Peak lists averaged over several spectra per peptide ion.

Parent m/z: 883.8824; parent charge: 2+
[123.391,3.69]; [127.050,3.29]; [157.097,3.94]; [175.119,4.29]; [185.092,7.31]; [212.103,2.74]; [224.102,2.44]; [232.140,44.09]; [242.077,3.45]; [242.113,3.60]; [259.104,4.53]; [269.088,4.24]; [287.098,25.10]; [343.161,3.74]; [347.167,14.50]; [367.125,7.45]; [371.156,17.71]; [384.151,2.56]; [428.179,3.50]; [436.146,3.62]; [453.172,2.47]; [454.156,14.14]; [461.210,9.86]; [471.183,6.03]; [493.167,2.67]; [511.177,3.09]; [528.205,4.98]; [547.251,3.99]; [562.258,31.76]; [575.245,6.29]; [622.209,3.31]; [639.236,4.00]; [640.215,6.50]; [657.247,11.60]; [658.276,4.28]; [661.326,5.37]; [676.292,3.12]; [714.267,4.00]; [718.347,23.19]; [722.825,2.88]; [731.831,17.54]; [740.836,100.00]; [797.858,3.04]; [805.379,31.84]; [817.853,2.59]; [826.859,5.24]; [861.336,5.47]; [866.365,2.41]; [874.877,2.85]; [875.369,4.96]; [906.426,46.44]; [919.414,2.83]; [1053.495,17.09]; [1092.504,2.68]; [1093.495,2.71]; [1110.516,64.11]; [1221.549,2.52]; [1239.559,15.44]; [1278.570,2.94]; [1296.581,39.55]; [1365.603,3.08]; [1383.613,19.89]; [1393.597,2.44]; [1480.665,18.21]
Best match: N(+0.98)GNPSGEGFTSGVTNN(+0.98)GR
Confidence in the match: 90%
Not ruled out: NGN(+0.98)PSGEGFTSGVTNN(+0.98)GR - 10%
Same sequence; the site is what is uncertain.
PTMs: deamidation on N1 and deamidation on N16; Formula: C70H107N23O31; Calculated mass: 1765.7503 Da; Bonds covered: 16 of 17; Species: Escherichia coli
Marked peaks (first sequence):
[123.391,3.69] "none"; [127.050,3.29] "none"; [157.097,3.94] "internal GV"; [175.119,4.29] "y1"; [185.092,7.31] "internal PS"; [212.103,2.74] "internal NP"; [224.102,2.44] "internal PSG-H2O"; [232.140,44.09] "y2"; [242.077,3.45] "none"; [242.113,3.60] "internal PSG"; [259.104,4.53] "a3"; [269.088,4.24] "b3-H2O"; [287.098,25.10] "b3"; [343.161,3.74] "none"; [347.167,14.50] "y3"; [367.125,7.45] "b4-NH3"; [371.156,17.71] "internal PSGE"; [384.151,2.56] "b4"; [428.179,3.50] "internal PSGEG"; [436.146,3.62] "none"; [453.172,2.47] "b5-H2O"; [454.156,14.14] "b5-NH3"; [461.210,9.86] "y4"; [471.183,6.03] "b5"; [493.167,2.67] "none"; [511.177,3.09] "b6-NH3"; [528.205,4.98] "b6"; [547.251,3.99] "y11-NH3^2"; [562.258,31.76] "y5"; [575.245,6.29] "internal PSGEGF"; [622.209,3.31] "none"; [639.236,4.00] "b7-H2O"; [640.215,6.50] "b7-NH3"; [657.247,11.60] "b7"; [658.276,4.28] "none"; [661.326,5.37] "y6"; [676.292,3.12] "none"; [714.267,4.00] "b8"; [718.347,23.19] "y7"; [722.825,2.88] "none"; [731.831,17.54] "y15-H2O^2"; [740.836,100.00] "y15^2"; [797.858,3.04] "y16^2"; [805.379,31.84] "y8"; [817.853,2.59] "y17-NH3^2"; [826.859,5.24] "none"; [861.336,5.47] "b9"; [866.365,2.41] "none"; [874.877,2.85] "prec-H2O^2"; [875.369,4.96] "prec-NH3^2"; [906.426,46.44] "y9"; [919.414,2.83] "none"; [1053.495,17.09] "y10"; [1092.504,2.68] "y11-H2O"; [1093.495,2.71] "y11-NH3"; [1110.516,64.11] "y11"; [1221.549,2.52] "y12-H2O"; [1239.559,15.44] "y12"; [1278.570,2.94] "y13-H2O"; [1296.581,39.55] "y13"; [1365.603,3.08] "y14-H2O"; [1383.613,19.89] "y14"; [1393.597,2.44] "none"; [1480.665,18.21] "y15"

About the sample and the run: The sample comes from Escherichia coli. The data were collected using HCD fragmentation.